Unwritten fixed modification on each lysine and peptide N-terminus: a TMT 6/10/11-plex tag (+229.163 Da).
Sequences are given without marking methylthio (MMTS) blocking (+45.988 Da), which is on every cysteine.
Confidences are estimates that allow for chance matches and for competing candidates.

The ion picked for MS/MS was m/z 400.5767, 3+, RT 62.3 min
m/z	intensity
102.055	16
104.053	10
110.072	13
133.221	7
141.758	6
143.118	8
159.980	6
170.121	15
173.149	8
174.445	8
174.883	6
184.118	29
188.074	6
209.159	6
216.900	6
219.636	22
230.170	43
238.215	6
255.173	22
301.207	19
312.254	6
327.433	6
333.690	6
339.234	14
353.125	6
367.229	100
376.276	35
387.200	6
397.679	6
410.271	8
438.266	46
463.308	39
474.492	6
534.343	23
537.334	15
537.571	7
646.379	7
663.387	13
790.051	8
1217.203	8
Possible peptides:
1) HAVEASK [99%]
Mods: only the fixed ones
Chemical formula: C47[13C]8H92N12[15N]2O15
Mass error: +0.6 ppm
Matched intensity: 67%
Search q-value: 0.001
Source protein: Nebulette (NEBL, A0A5F9D632)
Position in protein: 219-225
Organism: Oryctolagus cuniculus
Stretches of unproven order: none
Assignments:
102.055 Imm-E
110.072 Imm-H
184.118 b1(2+)
219.636 b2(2+)
230.170 cleaved tag
333.690 b4(2+)
339.234 a1
367.229 b1
376.276 y1
410.271 a2
438.266 b2
463.308 y2
534.343 y3
537.334 b3
663.387 y4

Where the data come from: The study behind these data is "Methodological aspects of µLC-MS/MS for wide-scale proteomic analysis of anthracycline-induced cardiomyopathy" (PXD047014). Organism(s): Oryctolagus cuniculus. Sample conditions: strain: New Zealand White; material: left ventricular myocardium; tmt channels: daunorubicin-treated and saline control, 3 animals each. Enzymatic digestion was performed using trypsin. Instrument = Q Exactive; fragmentation = HCD.